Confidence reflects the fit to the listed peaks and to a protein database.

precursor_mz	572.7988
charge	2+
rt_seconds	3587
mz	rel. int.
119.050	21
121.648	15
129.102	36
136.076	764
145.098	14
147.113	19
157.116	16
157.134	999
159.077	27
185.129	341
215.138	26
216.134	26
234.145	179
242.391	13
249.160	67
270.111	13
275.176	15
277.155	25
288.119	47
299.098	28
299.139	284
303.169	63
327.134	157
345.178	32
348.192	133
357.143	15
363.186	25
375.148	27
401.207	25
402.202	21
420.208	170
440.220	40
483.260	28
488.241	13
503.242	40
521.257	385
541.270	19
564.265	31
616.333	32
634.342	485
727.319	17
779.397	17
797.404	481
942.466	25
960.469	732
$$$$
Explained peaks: 147.11 is y1 +K | 234.15 is y2 +S | 363.19 is y3 +E | 420.21 is y4 +G | 521.26 is y5 +T | 634.34 is y6 +I | 797.40 is y7 +Y | 960.47 is y8 +Y | 185.13 is b2 +AI | 348.19 is b3 +Y | 129.10 is y1-H2O | 216.13 is y2-H2O | 345.18 is y3-H2O | 402.20 is y4-H2O | 503.24 is y5-H2O | 616.33 is y6-H2O | 779.40 is y7-H2O | 942.47 is y8-H2O | 157.13 is a2 | 159.08 is int(TG) | 215.14 is int(IT) | 249.16 is int(IY-CO) | 270.11 is int(TGE-H2O) | 277.16 is int(IY) | 288.12 is int(TGE) | 299.14 is int(YY-CO) | 327.13 is int(YY) | 375.15 is int(TGES) | 440.22 is int(IYY) | 541.27 is int(YYIT) | 136.08 is imm(Y)
Peptide matches:
#1 AIYYITGESK (prob. 0.99)
Formula: C53H81N11O17
Calculated mass: 1143.5812 Da
Share of listed intensity explained: 95%
Backbone bonds with an ion: 8 of 9
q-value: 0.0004
From protein: Heat shock protein HSP 90-alpha (BV898_05798, A0A1W0WYF6)
Species: Hypsibius exemplaris
Neutral mass: 1143.583 Da
Order not shown by the fragments: A1-I2

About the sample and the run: Organisms in this study: Ramazzottius varieornatus and Hypsibius exemplaris. Sample conditions: material: storage cells; treatment: starved 48 h. Digestion was done with trypsin. Spectra were acquired by HCD fragmentation; the instrument was Orbitrap Exploris 480.